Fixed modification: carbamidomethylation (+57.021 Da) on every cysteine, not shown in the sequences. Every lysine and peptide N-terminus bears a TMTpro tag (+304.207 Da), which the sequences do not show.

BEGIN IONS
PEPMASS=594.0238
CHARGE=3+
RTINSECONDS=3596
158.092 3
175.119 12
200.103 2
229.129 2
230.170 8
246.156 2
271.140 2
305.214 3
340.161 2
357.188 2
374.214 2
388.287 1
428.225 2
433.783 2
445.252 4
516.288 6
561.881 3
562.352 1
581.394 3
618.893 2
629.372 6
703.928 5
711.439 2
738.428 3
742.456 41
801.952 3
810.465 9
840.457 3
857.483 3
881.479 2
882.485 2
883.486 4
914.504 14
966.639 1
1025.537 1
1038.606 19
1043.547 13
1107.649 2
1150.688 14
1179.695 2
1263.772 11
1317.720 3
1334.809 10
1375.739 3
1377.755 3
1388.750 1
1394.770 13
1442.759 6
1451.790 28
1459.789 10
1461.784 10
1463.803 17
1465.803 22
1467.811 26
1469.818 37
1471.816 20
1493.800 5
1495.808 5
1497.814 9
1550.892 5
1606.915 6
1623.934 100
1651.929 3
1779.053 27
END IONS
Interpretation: KEGDLLAAQAR
How sure: almost certain
Alternatives: n/a
Mass error: -0.2 ppm
From protein: Prelamin-A/C (Lmna, P48678)
Position in protein: 123-133
Taxon: Mus musculus
Precursor neutral mass: 1779.050 Da
Interpreted peaks: y1-NH3 = 158.092 | y1 = 175.119 | y2-NH3 = 229.129 | y2 = 246.156 | internal AAQ = 271.140 | cleaved tag = 305.214 | y3-NH3 = 357.188 | y3 = 374.214 | y4-NH3 = 428.225 | b2^2+ = 433.783 | y4 = 445.252 | y5 = 516.288 | y6 = 629.372 | b8^2+ = 703.928 | y7 = 742.456 | y8-NH3 = 840.457 | y8 = 857.483 | y9 = 914.504 | y10-H2O = 1025.537 | b4 = 1038.606 | y10 = 1043.547

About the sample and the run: organism=Mus musculus. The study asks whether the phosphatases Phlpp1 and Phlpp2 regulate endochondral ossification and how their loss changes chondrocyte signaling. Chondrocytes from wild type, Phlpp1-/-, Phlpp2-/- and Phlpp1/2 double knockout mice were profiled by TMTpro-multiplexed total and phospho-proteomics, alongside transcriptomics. The protease here was trypsin. The peptides were measured on Orbitrap Fusion Lumos.